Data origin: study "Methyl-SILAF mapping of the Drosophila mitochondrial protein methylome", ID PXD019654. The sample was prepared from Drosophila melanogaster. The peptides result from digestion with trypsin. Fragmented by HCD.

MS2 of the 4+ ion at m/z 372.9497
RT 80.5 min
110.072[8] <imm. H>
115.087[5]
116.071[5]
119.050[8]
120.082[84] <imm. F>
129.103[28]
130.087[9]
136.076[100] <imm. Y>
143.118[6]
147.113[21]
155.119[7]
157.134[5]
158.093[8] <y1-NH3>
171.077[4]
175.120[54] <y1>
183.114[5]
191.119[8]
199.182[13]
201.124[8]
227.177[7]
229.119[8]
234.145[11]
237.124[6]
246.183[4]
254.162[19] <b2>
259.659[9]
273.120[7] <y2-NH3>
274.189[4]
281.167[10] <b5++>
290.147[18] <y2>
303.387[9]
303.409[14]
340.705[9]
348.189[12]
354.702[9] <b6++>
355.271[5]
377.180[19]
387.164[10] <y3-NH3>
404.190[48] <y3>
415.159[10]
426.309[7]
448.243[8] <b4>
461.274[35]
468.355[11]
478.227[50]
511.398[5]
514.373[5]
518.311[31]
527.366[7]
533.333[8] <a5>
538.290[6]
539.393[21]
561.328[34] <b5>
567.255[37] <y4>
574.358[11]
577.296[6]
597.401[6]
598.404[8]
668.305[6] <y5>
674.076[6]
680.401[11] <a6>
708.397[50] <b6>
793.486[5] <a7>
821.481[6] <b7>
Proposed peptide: RPHGLFITYNDR (confidence 99%)
Modified residues: none | Molecular formula: C67H101N21O18 | Monoisotopic mass: 1487.7633 Da | Mass error: +4.3 ppm | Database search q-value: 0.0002 | Species: Drosophila melanogaster | Order not fixed by the main ion series: R1-P2, H3-G4
Probable second peptide in the scan: KLLIAVTSDR [z=3] - b3 355.27, y3 377.18, b4 468.36, y4 478.23, b5 539.39, y5 577.30